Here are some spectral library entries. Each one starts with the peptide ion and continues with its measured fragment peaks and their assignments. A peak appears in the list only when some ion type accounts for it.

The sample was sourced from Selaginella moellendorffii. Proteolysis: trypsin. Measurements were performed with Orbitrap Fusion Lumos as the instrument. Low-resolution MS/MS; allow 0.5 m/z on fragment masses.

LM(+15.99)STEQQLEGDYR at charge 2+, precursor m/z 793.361
338.2 23 y2
510.3 22 y4
639.4 22 y5
706.6 33 b6
752.6 40 y6
784.5 100 prec-18^2
880.6 19 y7
930.7 18 b8-17
947.6 20 b8
1008.7 19 y8
1076.9 31 b9
1325.8 29 y11
1327.0 24 y11 iso1
Confidence in the match: 99%

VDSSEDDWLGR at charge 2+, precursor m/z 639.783
531.4 9 y4
590.4 9 y10^2
631.0 100 prec-18^2
761.5 25 y6
762.6 16 y6 iso1
890.5 11 y7
1047.6 8 b9
1064.7 21 y9
1065.8 11 y9 iso1
Confidence in the match: 99%

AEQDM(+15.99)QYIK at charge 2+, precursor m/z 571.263
551.5 41 y4
562.1 100 prec-18^2
698.5 17 y5
699.5 9 y5 iso1
813.6 36 y6
814.6 10 y6 iso1
865.6 10 b7-17
882.5 18 b7
941.7 39 y7
942.7 23 y7 iso1
978.6 8 b8-17
995.5 48 b8
996.7 24 b8 iso1
Confidence in the match: 99%

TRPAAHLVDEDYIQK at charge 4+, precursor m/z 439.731
136.2 3 imm Y
275.2 9 y2
388.4 27 y3
389.3 7 y3 iso1
402.8 17 b11^3
457.2 10 b12^3
481.5 13 b9^2
546.1 24 b10^2
551.4 16 y4
552.5 6 y4 iso1
603.6 100 b11^2
685.2 27 b12^2
Confidence in the match: 99%